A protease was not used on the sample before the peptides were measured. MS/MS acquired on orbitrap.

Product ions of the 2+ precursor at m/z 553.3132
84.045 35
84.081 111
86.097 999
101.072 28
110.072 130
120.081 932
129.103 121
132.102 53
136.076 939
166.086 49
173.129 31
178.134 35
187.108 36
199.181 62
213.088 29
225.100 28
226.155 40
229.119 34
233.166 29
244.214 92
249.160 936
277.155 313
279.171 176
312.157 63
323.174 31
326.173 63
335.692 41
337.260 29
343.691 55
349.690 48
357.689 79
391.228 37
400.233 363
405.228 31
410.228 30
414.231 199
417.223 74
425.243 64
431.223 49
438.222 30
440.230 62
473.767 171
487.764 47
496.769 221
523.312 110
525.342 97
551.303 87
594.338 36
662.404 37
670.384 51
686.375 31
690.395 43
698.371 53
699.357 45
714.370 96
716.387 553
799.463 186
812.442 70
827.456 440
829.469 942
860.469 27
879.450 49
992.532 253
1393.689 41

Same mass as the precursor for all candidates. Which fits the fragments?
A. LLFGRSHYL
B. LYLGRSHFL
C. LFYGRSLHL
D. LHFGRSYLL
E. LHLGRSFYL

Selected: B, LYLGRSHFL.

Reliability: confident
Ions assigned: [(86.097, "imm. L/I"), (829.469, "y7"), (136.076, "imm. Y"), (249.160, "a2"), (120.081, "imm. F"), (716.387, "y6"), (827.456, "b7"), (277.155, "b2"), (992.532, "y8"), (496.769, "y8++"), (414.231, "b7++"), (799.463, "a7"), (279.171, "y2"), (110.072, "imm. H"), (812.442, "y7-NH3"), (132.102, "y1"), (698.371, "y6-H2O"), (349.690, "y6-H2O++"), (487.764, "b8++"), (699.357, "y6-NH3"), (690.395, "b6"), (662.404, "a6"), (405.228, "b7-H2O++"), (438.222, "internal GRSH"), (225.100, "internal SH")]